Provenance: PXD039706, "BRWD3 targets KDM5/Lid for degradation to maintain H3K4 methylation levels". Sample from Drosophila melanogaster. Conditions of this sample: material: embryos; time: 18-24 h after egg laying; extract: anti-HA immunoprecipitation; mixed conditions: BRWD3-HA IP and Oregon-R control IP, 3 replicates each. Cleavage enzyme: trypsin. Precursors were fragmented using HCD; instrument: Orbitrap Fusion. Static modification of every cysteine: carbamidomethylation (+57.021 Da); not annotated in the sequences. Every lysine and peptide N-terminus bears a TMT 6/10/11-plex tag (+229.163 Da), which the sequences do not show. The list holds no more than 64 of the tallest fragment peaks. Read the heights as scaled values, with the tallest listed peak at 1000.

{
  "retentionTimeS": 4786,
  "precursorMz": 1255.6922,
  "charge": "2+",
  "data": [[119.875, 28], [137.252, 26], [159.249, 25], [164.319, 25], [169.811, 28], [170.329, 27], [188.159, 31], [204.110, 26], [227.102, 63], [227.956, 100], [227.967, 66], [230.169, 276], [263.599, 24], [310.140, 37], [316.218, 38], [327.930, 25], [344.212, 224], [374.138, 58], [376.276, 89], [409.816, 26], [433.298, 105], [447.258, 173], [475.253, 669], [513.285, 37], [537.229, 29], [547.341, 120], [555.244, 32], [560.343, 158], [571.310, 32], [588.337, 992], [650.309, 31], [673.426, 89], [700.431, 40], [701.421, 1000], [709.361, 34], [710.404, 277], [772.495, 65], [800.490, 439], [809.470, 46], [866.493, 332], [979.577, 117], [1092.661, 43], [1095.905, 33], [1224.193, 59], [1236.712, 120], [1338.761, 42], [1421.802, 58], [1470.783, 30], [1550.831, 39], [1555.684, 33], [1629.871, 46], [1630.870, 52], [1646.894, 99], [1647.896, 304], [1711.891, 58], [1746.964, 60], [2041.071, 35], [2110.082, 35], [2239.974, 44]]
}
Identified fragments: 227.102: PE internal; 230.169: cleaved tag; 316.218: a1; 344.212: b1; 374.138: PEM[+15.9949] internal; 376.276: y1; 433.298: y2; 447.258: a2; 475.253: b2; 547.341: y3; 560.343: a3; 571.310: b3-NH3; 588.337: b3; 673.426: a4; 701.421: b4; 710.404: y4; 772.495: a5; 800.490: b5; 809.470: y5; 866.493: y6; 979.577: y7; 1092.661: y8; 1236.712: y10; 1646.894: y14-CH4SO
Rank 1: NMIIVPEM[+15.9949]TGSIIGVYNGK
Assignment confidence: confident, 99%
Close rivals: none found
Elemental formula: C106[13C]8H190N24[15N]2O32S2 | Theoretical neutral mass: 2509.3690 Da | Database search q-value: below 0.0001 | Source protein: 40S ribosomal protein S15 (RpS15, Q7JZW2) | Organism: Drosophila melanogaster | Observed mass: 2509.370 Da | Residues whose order the peaks leave open: P6-T9, G10-S11